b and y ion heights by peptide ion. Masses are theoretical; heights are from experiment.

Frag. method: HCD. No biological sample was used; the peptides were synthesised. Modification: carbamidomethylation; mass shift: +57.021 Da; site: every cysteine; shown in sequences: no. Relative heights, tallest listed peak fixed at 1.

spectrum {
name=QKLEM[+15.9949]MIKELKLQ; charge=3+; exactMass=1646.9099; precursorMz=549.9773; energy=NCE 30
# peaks
	147.076  0.85 = y1
	260.160  0.29 = y2
	370.245  0.05 = b3
	379.742  0.14 = y6 2+
	388.255  0.10 = y3
	436.284  0.05 = y7 2+
	501.340  0.11 = y4
	575.322  0.37 = y9 2+
	630.382  0.31 = y5
	630.838  0.16 = b10 2+
	639.843  0.43 = y10 2+
	696.385  1.00 = y11 2+
	751.428  0.07 = b12 2+
	758.477  0.24 = y6
	760.433  0.04 = y12 2+
	871.561  0.07 = y7
}

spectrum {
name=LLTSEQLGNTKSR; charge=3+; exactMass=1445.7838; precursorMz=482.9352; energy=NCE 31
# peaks
	175.119  0.23 = y1
	227.175  0.20 = b2
	262.151  0.09 = y2
	303.172  0.03 = y5 2+
	331.683  0.06 = y6 2+
	388.225  0.05 = y7 2+
	390.246  0.06 = y3
	452.254  0.08 = y8 2+
	491.294  0.06 = y4
	516.775  0.18 = y9 2+
	560.291  0.34 = y10 2+
	605.337  0.06 = y5
	610.815  1.00 = y11 2+
	636.843  0.08 = b12 2+
	662.358  0.46 = y6
	667.357  0.18 = y12 2+
	775.442  0.25 = y7
	903.501  0.11 = y8
	1032.543  0.06 = y9
	1119.575  0.03 = y10
}

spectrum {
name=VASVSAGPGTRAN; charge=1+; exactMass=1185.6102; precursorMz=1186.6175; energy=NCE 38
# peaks
	171.113  0.55 = b2
	258.145  0.67 = b3
	615.321  0.33 = y6
	672.342  0.49 = y7
	726.378  0.54 = b9
	743.379  0.53 = y8
	983.527  1.00 = b11
}

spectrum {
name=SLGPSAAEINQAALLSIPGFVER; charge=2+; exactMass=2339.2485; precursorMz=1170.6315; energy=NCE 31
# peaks
	175.119  0.08 = y1
	201.123  0.02 = b2
	304.162  0.03 = y2
	403.230  0.03 = y3
	584.304  0.04 = b7
	607.320  0.04 = y5
	704.373  1.00 = y6
	713.346  0.09 = b8
	817.457  0.15 = y7
	826.430  0.07 = b9
	904.489  0.34 = y8
	940.473  0.03 = b10
	1017.573  0.20 = y9
	1042.063  0.03 = y20 2+
	1068.532  0.03 = b11
	1070.573  0.03 = y21 2+
	1130.657  0.17 = y10
	1139.569  0.03 = b12
	1201.694  0.19 = y11
	1210.606  0.05 = b13
	1272.731  0.17 = y12
	1323.690  0.04 = b14
	1400.790  0.08 = y13
	1514.833  0.30 = y14
	1627.917  0.13 = y15
	1756.959  0.11 = y16
	1827.996  0.06 = y17
}